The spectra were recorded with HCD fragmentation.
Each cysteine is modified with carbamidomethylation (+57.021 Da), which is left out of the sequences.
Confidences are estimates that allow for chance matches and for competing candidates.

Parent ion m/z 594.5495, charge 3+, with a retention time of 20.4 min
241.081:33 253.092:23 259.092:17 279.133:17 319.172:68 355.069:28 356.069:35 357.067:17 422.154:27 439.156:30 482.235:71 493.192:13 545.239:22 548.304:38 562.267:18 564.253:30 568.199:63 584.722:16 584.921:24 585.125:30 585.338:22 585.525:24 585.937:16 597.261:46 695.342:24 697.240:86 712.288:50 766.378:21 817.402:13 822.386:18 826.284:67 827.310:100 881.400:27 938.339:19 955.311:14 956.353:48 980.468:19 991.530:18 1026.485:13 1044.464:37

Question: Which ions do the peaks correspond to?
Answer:
319.172: y3+
482.235: y4+
597.261: y5+
712.288: y6+
827.310: y7+
956.353: y8+
253.092: b2+
439.156: b4+
568.199: b5+
697.240: b6+
826.284: b7+
938.339: y8-H2O+
241.081: int. EE-H2O
259.092: int. EE

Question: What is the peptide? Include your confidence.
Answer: HDGEEEEEDDDYGSR
Probability correct: 99%

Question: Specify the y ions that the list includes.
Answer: y3, y4, y5, y6, y7 and y8.